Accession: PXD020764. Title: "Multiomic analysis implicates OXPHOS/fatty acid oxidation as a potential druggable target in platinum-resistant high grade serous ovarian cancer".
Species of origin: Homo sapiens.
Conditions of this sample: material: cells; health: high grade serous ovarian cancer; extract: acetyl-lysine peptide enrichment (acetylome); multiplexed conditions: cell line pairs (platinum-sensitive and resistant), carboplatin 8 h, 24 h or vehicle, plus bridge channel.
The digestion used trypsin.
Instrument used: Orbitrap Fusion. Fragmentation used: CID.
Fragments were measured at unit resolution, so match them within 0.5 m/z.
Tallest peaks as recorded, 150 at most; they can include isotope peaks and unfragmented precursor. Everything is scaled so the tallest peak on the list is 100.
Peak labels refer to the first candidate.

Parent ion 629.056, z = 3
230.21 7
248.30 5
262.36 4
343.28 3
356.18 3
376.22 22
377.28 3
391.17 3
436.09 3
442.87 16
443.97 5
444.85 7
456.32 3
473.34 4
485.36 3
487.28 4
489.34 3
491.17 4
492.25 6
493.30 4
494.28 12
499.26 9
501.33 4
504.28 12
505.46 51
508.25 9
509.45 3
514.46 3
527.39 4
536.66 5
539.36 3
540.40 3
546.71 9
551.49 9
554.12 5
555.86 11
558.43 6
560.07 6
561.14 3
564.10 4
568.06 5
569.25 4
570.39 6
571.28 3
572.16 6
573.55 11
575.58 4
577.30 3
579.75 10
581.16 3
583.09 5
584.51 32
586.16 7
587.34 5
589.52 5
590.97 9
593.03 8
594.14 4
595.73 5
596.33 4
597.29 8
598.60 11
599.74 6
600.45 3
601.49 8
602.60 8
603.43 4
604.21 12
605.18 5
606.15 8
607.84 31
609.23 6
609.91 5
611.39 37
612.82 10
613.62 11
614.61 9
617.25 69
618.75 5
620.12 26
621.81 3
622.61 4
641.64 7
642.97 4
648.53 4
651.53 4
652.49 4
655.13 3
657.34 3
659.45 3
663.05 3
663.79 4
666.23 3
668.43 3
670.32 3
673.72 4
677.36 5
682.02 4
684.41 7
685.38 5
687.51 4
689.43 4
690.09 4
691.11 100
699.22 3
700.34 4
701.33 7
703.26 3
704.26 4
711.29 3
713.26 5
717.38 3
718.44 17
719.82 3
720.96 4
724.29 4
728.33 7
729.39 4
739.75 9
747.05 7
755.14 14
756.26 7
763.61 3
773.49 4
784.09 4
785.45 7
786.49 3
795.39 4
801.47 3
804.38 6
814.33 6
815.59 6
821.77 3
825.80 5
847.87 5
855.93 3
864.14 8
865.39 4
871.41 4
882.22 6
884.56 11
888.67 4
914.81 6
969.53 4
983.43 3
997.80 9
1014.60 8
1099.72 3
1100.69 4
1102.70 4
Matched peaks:
- y1, 376.22
- y1 13C, 377.28
- b7^2, 442.87
- b8^2, 499.26
- y2, 505.46
- b3, 558.43
- y8^2, 579.75
- b9^2, 584.51
- a4, 601.49
- y3, 604.21
- y3 13C, 605.18
- b4-H2O, 611.39
- y9-H2O^2, 620.12
- b11^2, 691.11
- y4, 718.44
- b6, 785.45
- b6 13C, 786.49
- b7, 884.56
- b8, 997.80
- y7, 1100.69
What it could be:
1. [+229.1629]-QTVAVGVIK[+42.0106]NVEK[+229.1629] (confidence 0.99)
PTMs: a TMT 6/10/11-plex tag on the N-terminus, acetylation on K9 and a TMT 6/10/11-plex tag on K13
Calculated mass: 1884.1450 Da
Backbone bonds with an ion: 9 of 12
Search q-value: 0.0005
Protein: Elongation factor 1-alpha 2 (EEF1A2, Q05639)
Residues: 431-443
Protein's organism: Homo sapiens
Measured neutral mass: 1884.146 Da